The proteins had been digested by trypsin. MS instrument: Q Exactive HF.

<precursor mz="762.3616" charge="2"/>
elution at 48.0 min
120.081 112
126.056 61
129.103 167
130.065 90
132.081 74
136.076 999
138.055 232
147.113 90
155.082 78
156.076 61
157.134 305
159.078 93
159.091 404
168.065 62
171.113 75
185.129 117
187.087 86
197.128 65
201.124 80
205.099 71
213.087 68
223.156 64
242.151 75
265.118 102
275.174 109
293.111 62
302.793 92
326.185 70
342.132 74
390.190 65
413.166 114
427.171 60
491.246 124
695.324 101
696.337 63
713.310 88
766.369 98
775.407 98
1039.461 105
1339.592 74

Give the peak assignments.
y1 +K: 147.11
y3 +GA: 275.17
y5 +SE: 491.25
y7 +GF: 695.32
y8 +A: 766.37
y11 +GDT: 1039.46
y14 +GGW: 1339.59
b2 +AI: 185.13
b3 +G: 242.15
y1-H2O: 129.10
y2-NH3: 201.12
a2: 157.13
Imm-F: 120.08
Imm-W: 159.09

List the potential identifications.
* AIGGWGDTAGFSEGAK (secure)